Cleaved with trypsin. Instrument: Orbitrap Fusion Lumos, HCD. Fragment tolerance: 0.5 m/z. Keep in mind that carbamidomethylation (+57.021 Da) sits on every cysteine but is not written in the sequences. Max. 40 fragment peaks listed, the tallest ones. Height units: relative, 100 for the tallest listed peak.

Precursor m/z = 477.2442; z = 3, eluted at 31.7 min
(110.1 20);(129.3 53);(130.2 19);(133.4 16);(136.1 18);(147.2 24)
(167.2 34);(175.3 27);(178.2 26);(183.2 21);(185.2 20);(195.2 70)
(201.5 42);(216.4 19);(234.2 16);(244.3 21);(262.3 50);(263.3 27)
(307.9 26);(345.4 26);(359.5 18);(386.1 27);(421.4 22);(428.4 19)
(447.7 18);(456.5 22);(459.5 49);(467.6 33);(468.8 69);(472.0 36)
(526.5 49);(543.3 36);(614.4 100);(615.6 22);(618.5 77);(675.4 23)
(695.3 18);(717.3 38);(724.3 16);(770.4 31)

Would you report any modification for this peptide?
No.

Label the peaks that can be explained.
175.3,y1
543.3,y4
614.4,y5
307.9,y5^2
770.4,y7
386.1,y7^2
421.4,y8^2
526.5,y10^2
618.5,y12^2
195.2,b2
717.3,b8
359.5,b8^2
167.2,a2
110.1,immonium H

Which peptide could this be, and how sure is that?
- GHPSPLAGVAACHR: very strong, 99%

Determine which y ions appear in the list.
y1, y4, y5, y7, y8, y10 and y12.

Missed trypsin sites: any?
It has none.

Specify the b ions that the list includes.
b2 and b8.

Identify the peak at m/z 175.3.
m/z 175.3 is identified as y1, representing the last residue (R), charge 1+.